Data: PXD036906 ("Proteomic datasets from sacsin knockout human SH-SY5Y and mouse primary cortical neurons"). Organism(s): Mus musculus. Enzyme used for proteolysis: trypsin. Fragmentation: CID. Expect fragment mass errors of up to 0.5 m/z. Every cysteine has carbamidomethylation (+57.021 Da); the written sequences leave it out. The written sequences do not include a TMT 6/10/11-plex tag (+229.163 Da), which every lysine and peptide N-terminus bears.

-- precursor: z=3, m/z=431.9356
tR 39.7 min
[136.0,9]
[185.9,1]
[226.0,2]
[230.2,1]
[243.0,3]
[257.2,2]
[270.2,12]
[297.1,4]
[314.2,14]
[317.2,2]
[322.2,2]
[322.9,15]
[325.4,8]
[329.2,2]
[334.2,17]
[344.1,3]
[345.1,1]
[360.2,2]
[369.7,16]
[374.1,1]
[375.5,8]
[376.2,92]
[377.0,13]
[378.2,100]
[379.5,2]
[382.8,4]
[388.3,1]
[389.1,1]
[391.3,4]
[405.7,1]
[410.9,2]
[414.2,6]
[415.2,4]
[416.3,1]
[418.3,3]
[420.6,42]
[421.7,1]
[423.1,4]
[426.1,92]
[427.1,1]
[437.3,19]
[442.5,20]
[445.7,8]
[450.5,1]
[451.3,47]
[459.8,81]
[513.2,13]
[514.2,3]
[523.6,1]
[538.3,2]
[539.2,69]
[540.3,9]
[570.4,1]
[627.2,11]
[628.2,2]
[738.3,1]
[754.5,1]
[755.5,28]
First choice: VLANQYK
Probability correct: 0.99
Molecular formula: C54[13C]8H102N12[15N]2O15
Calculated monoisotopic mass: 1292.7858 Da
Error: -0.7 ppm
Intensity explained: 70%
Backbone bonds with an ion: 4 of 6
Source protein: Adenylosuccinate synthetase isozyme 2 (Adss2, P46664)
Residues: 197-203
Precursor neutral mass: 1292.785 Da
Residues whose order the peaks leave open: V1-A3
Assigned peaks: 378.2 (b5++) | 376.2 (y1+) | 426.1 (precursor-H2O+++) | 459.8 (b6++) | 539.2 (y2+) | 755.5 (b5+) | 334.2 (y3++) | 314.2 (b4++) | 513.2 (b3+) | 377.0 (y1+ isotope) | 270.2 (y2++) | 627.2 (b4+) | 540.3 (y2+ isotope) | 136.0 (imm Y) | 414.2 (a2+) | 391.3 (y4++) | 514.2 (b3+ isotope) | 628.2 (b4+ isotope)